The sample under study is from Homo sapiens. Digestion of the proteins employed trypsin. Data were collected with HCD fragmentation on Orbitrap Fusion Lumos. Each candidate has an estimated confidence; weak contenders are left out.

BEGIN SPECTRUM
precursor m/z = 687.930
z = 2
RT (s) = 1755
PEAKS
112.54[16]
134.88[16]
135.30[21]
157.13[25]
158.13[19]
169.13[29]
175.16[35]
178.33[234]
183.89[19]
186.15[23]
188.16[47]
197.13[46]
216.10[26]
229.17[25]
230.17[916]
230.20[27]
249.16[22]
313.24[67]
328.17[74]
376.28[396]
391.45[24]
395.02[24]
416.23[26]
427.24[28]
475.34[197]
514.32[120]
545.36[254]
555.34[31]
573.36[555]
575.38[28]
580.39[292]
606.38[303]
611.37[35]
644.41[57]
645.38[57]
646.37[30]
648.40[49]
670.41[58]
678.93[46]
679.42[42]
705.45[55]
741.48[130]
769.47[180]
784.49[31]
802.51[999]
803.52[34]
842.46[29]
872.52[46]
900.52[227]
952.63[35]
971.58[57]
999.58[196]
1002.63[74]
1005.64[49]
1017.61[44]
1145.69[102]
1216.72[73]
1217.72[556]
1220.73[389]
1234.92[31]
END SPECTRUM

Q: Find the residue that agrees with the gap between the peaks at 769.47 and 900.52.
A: The residue matching the gap of 131.05 is methionine (M), residue mass 131.04.

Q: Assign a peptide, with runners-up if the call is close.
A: SQK[+229.1629]PVMVK[+229.1629]
Assignment confidence: confident, 99%

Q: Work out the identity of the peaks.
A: 376.28: y(1)+, 475.34: y(2)+, 606.38: y(3)+, 705.45: y(4)+, 802.51: y(5)+, 580.39: y(6)++, 644.41: y(7)++, 216.10: b(2)+, 573.36: b(3)+, 670.41: b(4)+, 769.47: b(5)+, 900.52: b(6)+, 999.58: b(7)+, 555.34: b(3)-H2O+, 545.36: a(3)+, 741.48: a(5)+, 872.52: a(6)+, 679.42: p-NH3++, 169.13: internal PV-CO, 197.13: internal PV, 328.17: internal PVM, 427.24: internal PVMV, 230.17: intact tag

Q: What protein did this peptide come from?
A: Large ribosomal subunit protein eL28 (RPL28, P46779), residues 120 to 127.

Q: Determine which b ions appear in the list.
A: b2, b3, b4, b5, b6 and b7.